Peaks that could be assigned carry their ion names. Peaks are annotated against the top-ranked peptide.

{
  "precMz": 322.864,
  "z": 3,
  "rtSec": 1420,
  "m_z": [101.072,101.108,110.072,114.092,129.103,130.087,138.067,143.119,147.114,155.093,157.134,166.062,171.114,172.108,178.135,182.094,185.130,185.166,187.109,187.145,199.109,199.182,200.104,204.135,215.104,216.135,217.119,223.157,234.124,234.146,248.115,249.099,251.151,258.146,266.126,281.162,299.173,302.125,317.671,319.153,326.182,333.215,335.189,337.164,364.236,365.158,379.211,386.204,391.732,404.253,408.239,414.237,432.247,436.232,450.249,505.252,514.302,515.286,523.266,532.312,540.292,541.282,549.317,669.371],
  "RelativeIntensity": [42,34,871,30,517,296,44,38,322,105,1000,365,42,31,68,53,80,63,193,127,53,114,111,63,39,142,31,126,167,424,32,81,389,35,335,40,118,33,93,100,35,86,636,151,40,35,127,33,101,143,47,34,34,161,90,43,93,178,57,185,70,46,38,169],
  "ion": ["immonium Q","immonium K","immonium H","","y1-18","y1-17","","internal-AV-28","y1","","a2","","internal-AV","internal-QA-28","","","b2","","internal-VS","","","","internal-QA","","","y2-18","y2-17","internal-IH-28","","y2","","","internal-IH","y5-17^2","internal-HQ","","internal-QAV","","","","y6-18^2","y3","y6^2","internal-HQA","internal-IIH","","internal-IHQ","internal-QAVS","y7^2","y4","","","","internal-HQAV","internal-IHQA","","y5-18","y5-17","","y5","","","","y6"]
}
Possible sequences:
1) AIIHQAVSK 99%
PTMs: none
Molecular formula: C43H75N13O12
Theoretical neutral mass: 965.5658 Da
Intensity explained: 78%
Backbone bonds with an ion: 7 of 8
Source protein: MICOS complex subunit MIC60 (MIC60, Q5A044)

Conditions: The biological source of the sample is Candida albicans. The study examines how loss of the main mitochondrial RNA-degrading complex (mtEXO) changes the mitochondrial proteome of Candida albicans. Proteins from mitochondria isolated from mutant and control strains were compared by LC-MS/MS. Digestion was done with trypsin. Tandem mass spectra were obtained on LTQ Orbitrap Elite by means of HCD fragmentation.